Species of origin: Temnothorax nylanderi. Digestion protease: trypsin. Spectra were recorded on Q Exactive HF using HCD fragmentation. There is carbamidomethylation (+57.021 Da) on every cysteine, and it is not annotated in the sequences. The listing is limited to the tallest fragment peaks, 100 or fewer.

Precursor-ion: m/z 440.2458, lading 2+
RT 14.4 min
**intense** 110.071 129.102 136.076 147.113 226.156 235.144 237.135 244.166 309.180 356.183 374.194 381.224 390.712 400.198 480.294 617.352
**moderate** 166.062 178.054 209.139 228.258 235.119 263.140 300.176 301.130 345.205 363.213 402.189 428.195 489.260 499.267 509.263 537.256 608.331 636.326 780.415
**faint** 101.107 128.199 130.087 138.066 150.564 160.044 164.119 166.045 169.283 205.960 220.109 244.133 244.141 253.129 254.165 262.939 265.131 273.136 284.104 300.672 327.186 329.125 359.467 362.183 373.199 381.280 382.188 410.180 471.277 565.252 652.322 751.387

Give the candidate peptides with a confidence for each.
VYHVHPK
Posterior probability: 99%
Also possible: nothing close

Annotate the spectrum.
* 101.107 = imm K
* 110.071 = imm H
* 129.102 = y1-H2O
* 130.087 = y1-NH3
* 136.076 = imm Y
* 147.113 = y1
* 209.139 = internal-HV-CO
* 226.156 = y2-H2O
* 235.119 = internal-HP
* 235.144 = a2
* 237.135 = internal-HV
* 244.166 = y2
* 263.140 = b2
* 273.136 = internal-YH-CO
* 301.130 = internal-YH
* 309.180 = y5++
* 363.213 = y3-H2O
* 374.194 = internal-HVH
* 381.224 = y3
* 382.188 = b3-H2O
* 390.712 = y6++
* 400.198 = b3
* 480.294 = y4
* 499.267 = b4
* 537.256 = internal-YHVH
* 608.331 = a5
* 617.352 = y5
* 636.326 = b5
* 780.415 = y6

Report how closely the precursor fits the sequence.
The error is +0.9 ppm relative to the theoretical m/z of 440.2454.

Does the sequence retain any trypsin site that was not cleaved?
Missed sites: 0.

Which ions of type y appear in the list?
y1, y2, y3, y4, y5 and y6.